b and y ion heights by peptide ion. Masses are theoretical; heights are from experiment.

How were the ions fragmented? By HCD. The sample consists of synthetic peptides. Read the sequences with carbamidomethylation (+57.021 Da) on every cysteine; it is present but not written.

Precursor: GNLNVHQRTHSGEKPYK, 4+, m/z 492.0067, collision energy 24
172.072 25 b2
285.156 4 b3
444.234 4 y11+++
489.920 18 y12+++
522.943 18 y13+++
560.957 61 y14+++
598.652 100 y15+++

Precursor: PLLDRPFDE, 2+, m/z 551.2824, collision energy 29
148.060 3 y1
211.144 31 b2
263.087 2 y2
324.228 2 b3
477.756 6 b8++
507.209 3 y4
595.356 3 b5
663.310 6 y5
778.337 21 y6
891.421 100 y7
954.504 2 b8
1004.505 44 y8

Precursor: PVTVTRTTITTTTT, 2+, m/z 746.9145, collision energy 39
120.066 32 y1
197.128 100 b2
221.113 46 y2
298.176 51 b3
322.161 3 y3
378.224 4 b7++
397.245 9 b4
428.748 20 b8++
485.290 8 b9++
498.292 7 b5
535.814 5 b10++
654.393 12 b6
687.385 1 b13++
755.441 10 b7
856.489 39 b8
969.573 20 b9
995.537 4 y9
1070.620 14 b10
1096.584 8 y10
1171.668 8 b11
1195.653 8 y11
1272.716 4 b12
1296.701 24 y12
1395.769 5 y13

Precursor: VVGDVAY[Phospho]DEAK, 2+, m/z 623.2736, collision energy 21
147.113 2 y1
199.144 40 b2
218.150 3 y2
256.166 4 b3
371.193 16 b4
438.181 3 y7++
462.219 2 y4
470.261 12 b5
524.205 9 y9++
541.298 5 b6
573.739 18 y10++
705.249 11 y5
776.286 37 y6
875.355 16 y7
990.382 6 y8
1028.397 1 b9
1047.403 100 y9
1099.434 2 b10
1146.471 2 y10